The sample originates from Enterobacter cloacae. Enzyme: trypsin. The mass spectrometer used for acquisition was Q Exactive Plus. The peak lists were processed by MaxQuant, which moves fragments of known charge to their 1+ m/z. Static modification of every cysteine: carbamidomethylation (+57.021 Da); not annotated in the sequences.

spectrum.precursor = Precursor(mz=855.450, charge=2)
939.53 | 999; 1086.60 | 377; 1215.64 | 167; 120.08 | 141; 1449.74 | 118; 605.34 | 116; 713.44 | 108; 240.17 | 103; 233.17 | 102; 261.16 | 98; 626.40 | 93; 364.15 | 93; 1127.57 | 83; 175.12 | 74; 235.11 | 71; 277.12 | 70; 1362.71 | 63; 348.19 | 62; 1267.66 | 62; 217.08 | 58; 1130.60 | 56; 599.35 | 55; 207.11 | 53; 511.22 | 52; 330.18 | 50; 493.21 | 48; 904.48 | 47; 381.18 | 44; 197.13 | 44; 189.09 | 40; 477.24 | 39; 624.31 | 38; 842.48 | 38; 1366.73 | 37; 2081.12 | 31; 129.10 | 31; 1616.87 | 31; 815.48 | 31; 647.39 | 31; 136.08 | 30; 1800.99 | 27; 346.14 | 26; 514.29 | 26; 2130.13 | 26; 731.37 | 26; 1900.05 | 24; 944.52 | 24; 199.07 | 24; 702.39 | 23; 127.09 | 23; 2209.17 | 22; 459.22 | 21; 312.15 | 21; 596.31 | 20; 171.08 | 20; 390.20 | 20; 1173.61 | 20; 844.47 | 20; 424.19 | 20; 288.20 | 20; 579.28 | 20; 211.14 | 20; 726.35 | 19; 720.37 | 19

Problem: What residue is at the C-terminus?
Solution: R, arginine.

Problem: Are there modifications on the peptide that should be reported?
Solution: None to report.

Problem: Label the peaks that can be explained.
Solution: 939.53 (y9) | 1086.60 (y10) | 1215.64 (y11) | 120.08 (immonium F) | 1449.74 (y13) | 713.44 (y7) | 233.17 (a2) | 261.16 (b2) | 626.40 (y6) | 364.15 (internal SFE) | 175.12 (y1) | 235.11 (internal FS) | 277.12 (internal FE) | 1362.71 (y12) | 348.19 (b3) | 217.08 (internal ES) | 207.11 (internal FS-CO) | 511.22 (internal FSFE) | 330.18 (b3-H2O) | 189.09 (internal ES-CO) | 624.31 (b5) | 842.48 (y8) | 346.14 (internal SFE-H2O) | 199.07 (internal ES-H2O) | 596.31 (a5) | 424.19 (internal FEF) | 288.20 (y2)

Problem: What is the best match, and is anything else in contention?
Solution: LFSFEFPESPGALLR - 0.99